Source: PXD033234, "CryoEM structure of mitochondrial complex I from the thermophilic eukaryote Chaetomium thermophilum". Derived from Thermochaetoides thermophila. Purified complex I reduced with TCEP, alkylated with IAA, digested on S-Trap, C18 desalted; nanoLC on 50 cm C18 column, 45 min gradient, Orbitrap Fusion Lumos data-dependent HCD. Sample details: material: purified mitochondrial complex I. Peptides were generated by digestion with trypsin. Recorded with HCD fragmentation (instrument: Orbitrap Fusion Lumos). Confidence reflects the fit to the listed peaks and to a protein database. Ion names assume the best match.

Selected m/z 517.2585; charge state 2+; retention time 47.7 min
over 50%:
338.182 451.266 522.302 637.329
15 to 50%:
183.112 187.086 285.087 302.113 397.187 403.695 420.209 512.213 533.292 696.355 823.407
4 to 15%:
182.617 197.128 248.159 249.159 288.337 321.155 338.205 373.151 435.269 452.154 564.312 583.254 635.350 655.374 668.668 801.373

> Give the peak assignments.
183.112,a2+
302.113,internal WD
321.155,y2-NH3+
338.182,y2+
373.151,internal WDA
397.187,b3+
403.695,y6-NH3++
451.266,y3+
512.213,b4+
522.302,y4+
583.254,b5+
637.329,y5+
823.407,y6+

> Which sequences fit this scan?
(pyro)-QVWDAIYR
Confidence in the match: 99%